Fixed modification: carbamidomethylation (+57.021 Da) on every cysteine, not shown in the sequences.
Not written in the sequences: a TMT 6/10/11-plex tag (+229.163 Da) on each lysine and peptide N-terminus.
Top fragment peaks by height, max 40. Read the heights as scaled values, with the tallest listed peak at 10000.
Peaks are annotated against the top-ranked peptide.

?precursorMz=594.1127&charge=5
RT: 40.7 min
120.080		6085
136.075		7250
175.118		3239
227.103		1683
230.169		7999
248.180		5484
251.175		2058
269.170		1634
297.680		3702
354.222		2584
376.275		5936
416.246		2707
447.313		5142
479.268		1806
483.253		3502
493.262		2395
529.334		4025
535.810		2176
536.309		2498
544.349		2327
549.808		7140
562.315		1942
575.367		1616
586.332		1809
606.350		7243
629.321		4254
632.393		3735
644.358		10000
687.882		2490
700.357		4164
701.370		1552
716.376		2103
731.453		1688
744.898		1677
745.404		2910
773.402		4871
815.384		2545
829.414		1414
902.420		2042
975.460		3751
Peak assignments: imm. F = 120.080, imm. Y = 136.075, whole tag = 230.169, y1 = 376.275, y2 = 447.313, b7++ = 493.262, b8++ = 549.808, y3 = 575.367, b9++ = 606.350, y4 = 632.393, b10++ = 687.882, y5 = 731.453, b11++ = 744.898, b11++ 13C = 745.404
Proposed sequence: TSRPENAIIYNNNEDFQVGQAK [90%]
Modified residues: only the fixed ones
Matched intensity: 44%
Backbone bonds with an ion: 10 of 21
Protein's organism: Homo sapiens
Residues the ladder does not order: T1-A7, N12-Q17

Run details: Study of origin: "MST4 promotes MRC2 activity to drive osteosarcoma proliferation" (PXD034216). Organism: Homo sapiens. Recorded for this sample: strain: SaOS-2; material: osteosarcoma cells; tmt mix: MST4 overexpression and empty vector control, three replicates each. Proteolysis was carried out with trypsin. MS2 spectra: HCD, acquired on Orbitrap Fusion.